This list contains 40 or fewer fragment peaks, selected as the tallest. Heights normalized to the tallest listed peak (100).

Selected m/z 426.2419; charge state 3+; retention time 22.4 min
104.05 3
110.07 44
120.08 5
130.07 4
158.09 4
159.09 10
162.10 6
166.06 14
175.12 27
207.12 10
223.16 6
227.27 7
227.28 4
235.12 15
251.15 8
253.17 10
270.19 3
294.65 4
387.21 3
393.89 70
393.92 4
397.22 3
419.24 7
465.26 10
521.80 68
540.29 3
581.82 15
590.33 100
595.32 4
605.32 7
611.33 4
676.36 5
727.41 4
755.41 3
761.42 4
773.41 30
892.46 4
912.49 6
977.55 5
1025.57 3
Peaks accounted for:
ion	m/z
Imm-M	104.05
Imm-H	110.07
y1-NH3	158.09
Imm-W	159.09
y1	175.12
a2	207.12
internal HL-CO	223.16
b2	235.12
internal HL	251.15
y2-H2O	270.19
y4-NH3++	294.65
y6++	387.21
y9+++	393.89
y3	419.24
y7++	465.26
y8++	521.80
y9-NH3++	581.82
y9++	590.33
y4	605.32
y5	676.36
y6	773.41
y7-NH3	912.49
y8-NH3	1025.57
ID: PHLRPAWMIR
ID confidence: 0.99
Modifications: none
Formula: C59H93N19O11S
Calculated mass: 1275.7023 Da
Precursor mass error: +1.3 ppm
Explained intensity: 84%
Backbone bonds with an ion: 8 of 9
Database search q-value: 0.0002
Stretches of unproven order: M8-I9

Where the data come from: The proteins were cleaved with trypsin. Fragmentation was carried out by HCD.